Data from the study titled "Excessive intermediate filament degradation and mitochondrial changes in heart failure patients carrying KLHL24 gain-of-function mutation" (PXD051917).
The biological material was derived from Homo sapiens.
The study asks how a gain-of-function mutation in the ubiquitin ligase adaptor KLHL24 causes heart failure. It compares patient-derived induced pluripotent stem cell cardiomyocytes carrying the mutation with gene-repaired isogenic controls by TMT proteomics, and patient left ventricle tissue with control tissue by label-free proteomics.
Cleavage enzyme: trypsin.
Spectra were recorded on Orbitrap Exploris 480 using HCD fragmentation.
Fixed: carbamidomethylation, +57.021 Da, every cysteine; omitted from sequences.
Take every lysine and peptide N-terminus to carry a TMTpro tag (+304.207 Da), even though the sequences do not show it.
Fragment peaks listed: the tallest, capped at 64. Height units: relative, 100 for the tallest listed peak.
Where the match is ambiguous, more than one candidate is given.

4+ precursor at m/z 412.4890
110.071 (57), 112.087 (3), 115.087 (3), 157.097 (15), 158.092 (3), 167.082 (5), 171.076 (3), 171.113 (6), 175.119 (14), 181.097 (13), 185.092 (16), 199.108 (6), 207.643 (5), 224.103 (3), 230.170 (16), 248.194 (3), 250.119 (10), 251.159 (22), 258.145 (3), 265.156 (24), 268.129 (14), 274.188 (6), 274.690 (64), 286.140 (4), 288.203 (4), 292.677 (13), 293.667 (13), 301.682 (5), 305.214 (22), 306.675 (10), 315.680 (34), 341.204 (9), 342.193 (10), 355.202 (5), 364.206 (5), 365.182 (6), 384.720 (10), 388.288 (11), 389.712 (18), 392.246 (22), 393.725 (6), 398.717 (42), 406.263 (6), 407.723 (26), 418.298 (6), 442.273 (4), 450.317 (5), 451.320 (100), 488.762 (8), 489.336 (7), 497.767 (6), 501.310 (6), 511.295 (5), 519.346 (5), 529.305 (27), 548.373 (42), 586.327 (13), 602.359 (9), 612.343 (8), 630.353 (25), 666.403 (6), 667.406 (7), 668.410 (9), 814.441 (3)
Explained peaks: 110.071 (imm H), 157.097 (internal-PS-28), 167.082 (internal-PS-18), 171.113 (internal-TP-28), 181.097 (internal-TP-18), 185.092 (internal-PS), 199.108 (internal-TP), 265.156 (b2^2), 268.129 (internal-TPS-18), 274.690 (y2^2), 286.140 (internal-TPS), 305.214 (cleaved tag), 306.675 (b3-18^2), 315.680 (b3^2), 355.202 (b4-18^2), 364.206 (b4^2), 392.246 (b1), 398.717 (b5-18^2), 407.723 (b5^2), 451.320 (y1), 497.767 (b7-18^2), 501.310 (a2), 511.295 (b2-18), 529.305 (b2), 548.373 (y2), 602.359 (a3), 612.343 (b3-18), 630.353 (b3), 814.441 (b5)
Proposed sequence: SHTPSPTSPK (prob. 99%)
Modified residues: only the fixed ones; Molecular formula: C60[13C]14H121N15[15N]4O22; Theoretical neutral mass: 1645.9285 Da; Bond coverage: 7 of 9; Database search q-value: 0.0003; From protein: Adenylyl cyclase-associated protein 2 (CAP2, P40123); Position in protein: 305-314